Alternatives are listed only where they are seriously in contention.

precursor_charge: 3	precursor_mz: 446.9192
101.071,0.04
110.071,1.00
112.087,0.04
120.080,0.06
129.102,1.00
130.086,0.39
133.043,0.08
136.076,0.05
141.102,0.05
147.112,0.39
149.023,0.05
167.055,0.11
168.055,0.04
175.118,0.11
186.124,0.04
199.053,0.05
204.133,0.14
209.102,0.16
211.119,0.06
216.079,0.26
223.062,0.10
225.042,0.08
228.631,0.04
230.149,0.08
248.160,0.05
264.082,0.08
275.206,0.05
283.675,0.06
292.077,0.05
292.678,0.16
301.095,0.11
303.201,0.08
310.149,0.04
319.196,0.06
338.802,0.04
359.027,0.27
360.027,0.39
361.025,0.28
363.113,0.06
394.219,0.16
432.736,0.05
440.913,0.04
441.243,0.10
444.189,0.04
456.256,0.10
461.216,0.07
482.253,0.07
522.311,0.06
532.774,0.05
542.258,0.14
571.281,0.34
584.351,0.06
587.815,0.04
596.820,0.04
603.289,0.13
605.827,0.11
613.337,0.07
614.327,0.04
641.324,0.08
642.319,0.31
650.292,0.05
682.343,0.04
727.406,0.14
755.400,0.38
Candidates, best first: no reliable match

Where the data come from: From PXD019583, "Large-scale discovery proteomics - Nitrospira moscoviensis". Sample from Nitrospira moscoviensis. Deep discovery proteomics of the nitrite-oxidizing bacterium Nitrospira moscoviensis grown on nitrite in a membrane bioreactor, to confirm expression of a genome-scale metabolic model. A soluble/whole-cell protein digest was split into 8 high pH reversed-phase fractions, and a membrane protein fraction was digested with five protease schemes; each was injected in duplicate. Sample details: run type: fraction series; strain: M-1; genome: NZ_CP011801.1; material: cells; medium: NOB mineral salts medium with nitrite; setting: membrane bioreactor, steady state; extract: soluble protein fraction, high pH reversed-phase fractionated; fraction: high pH fraction 3. The protein sample was treated with trypsin for digestion. Mass spectrometer used: Q Exactive.